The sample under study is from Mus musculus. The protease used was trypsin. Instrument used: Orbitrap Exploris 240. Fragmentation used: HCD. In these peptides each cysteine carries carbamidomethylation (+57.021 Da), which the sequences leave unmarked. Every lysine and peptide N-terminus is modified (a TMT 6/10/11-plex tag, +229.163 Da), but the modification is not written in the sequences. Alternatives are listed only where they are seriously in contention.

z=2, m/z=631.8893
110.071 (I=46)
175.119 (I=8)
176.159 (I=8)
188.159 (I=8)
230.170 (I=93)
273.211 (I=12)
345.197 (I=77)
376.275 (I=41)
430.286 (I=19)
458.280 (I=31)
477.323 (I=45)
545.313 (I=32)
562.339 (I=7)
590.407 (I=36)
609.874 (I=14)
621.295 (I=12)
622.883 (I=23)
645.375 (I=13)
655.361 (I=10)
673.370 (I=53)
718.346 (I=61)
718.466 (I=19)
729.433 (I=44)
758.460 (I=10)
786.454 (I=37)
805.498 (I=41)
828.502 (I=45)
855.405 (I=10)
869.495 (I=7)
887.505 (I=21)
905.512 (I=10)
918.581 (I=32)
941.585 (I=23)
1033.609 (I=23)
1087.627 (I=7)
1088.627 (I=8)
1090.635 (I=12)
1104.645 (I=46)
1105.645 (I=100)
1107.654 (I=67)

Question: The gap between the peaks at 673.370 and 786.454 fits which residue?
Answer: The interval measures 113.084 and matches leucine or isoleucine (L/I), residue mass 113.084.

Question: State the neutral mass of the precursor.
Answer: 1261.764 Da, where the mass equals 2 times (m/z − 1.00728).

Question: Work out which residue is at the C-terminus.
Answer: K, that is, lysine.

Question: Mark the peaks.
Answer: 376.275 = y(1) | 477.323 = y(2) | 590.407 = y(3) | 718.466 = y(4) | 805.498 = y(5) | 918.581 = y(6) | 345.197 = b(1) | 458.280 = b(2) | 545.313 = b(3) | 673.370 = b(4) | 786.454 = b(5) | 887.505 = b(6) | 655.361 = b(4)-18 | 869.495 = b(6)-18 | 430.286 = a(2) | 645.375 = a(4) | 758.460 = a(5) | 622.883 = precursor-18^2 | 230.170 = whole tag

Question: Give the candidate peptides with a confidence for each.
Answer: DLSQLTK (prob. 0.99)
Likely co-fragmented peptide: VTAEVVLVHPGGGSTSR (3+), giving 175.119 = y(1) | 621.295 = y(7) | 718.346 = y(8) | 729.433 = b(5) | 828.502 = b(6) | 855.405 = y(9) | 941.585 = b(7)